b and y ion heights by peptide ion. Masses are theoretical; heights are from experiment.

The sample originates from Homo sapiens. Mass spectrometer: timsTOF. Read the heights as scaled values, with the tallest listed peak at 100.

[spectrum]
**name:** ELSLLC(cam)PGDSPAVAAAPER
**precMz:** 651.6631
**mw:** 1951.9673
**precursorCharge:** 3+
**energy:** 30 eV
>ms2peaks
[330.166,26](b3) [443.250,31](b4) [542.275,29](y11^2) [755.870,100](y15^2) [812.412,25](y16^2) [813.417,14](b7)
[855.928,10](y17^2) [870.439,39](b8) [912.470,36](y18^2)

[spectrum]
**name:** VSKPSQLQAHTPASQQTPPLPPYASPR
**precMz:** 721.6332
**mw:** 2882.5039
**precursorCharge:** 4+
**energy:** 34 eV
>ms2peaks
[345.682,31](y6^2) [359.204,25](y3) [394.208,64](y7^2) [430.241,13](y4) [499.277,21](y9^2) [547.803,100](y10^2)
[589.320,15](b11^2) [593.304,35](y5) [598.327,22](y11^2) [627.346,28](b6) [673.365,19](b13^2) [690.357,17](y6)
[716.881,18](b14^2) [726.386,12](y13^2) [740.430,17](b7) [780.910,24](b15^2) [787.410,14](y7) [844.939,16](b16^2)
[868.489,18](b8) [895.463,41](b17^2) [900.494,18](y8) [997.547,14](y9) [1049.058,20](b20^2) [1072.548,12](y20^2)
[1094.599,15](y10) [1177.632,7](b11) [1195.647,9](y11)

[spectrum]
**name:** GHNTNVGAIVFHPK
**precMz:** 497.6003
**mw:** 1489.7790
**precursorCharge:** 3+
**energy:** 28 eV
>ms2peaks
[195.088,22](b2) [244.166,26](y2) [312.148,19](b6^2) [314.184,16](y5^2) [340.659,21](b7^2) [370.726,10](y6^2)
[381.224,21](y3) [406.245,25](y7^2) [410.178,27](b4) [434.756,41](y8^2) [524.221,53](b5) [528.293,29](y4)
[541.311,11](y10^2) [623.290,27](b6) [627.361,100](y5) [680.311,31](b7) [740.445,12](y6) [751.348,28](b8)
[811.482,6](y7) [864.432,20](b9) [868.504,25](y8) [963.501,6](b10) [967.572,8](y9) [1081.615,10](y10)
[1110.569,11](b11)